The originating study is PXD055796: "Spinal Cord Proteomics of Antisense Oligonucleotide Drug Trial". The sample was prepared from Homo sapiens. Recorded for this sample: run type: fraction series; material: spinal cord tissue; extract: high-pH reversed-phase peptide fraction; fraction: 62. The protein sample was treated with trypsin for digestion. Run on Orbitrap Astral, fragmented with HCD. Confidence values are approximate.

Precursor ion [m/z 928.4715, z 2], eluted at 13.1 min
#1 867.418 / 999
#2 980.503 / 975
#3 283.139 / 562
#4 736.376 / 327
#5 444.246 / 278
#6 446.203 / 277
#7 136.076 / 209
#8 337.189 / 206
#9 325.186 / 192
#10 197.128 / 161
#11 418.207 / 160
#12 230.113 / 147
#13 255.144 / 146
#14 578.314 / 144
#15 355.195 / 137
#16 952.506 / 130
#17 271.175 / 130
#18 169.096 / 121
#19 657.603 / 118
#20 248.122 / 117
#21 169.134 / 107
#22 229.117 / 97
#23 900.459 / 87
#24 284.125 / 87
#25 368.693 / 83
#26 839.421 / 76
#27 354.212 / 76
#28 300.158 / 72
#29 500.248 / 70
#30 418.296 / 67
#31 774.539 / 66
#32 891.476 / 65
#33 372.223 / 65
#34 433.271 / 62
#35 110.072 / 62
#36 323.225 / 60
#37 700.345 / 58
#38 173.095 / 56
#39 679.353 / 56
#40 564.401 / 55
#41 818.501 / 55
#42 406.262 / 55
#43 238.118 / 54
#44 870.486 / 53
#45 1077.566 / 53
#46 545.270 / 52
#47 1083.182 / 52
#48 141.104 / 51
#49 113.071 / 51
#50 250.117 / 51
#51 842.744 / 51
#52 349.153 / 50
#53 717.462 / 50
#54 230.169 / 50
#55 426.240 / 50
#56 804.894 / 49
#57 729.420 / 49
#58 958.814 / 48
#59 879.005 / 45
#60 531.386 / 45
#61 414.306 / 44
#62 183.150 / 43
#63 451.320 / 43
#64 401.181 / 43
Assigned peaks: 136.076 (imm. Y), 283.139 (internal-PAN), 349.153 (internal-ANY), 406.262 (b1), 446.203 (internal-PANY), 545.270 (internal-PANYV), 578.314 (b3), 679.353 (b4), 736.376 (b5), 839.421 (a6), 867.418 (b6), 952.506 (a7), 980.503 (b7), 1077.566 (b8)
Sequences that fit:
- [+304.2071]-TGDTGMLPANYVEAI - 99%
Elemental formula: C75[13C]7H131N17[15N]2O27S | Calculated monoisotopic mass: 1854.9358 Da | Intensity explained: 49% | Bonds covered: 7 of 14 | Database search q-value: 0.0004 | Protein: LIM and SH3 domain protein 1 (LASP1, Q14847) | Position in protein: 247-261 | Species: Homo sapiens | Observed mass: 1854.928 Da | Stretches of unproven order: G2-D3, A9-I15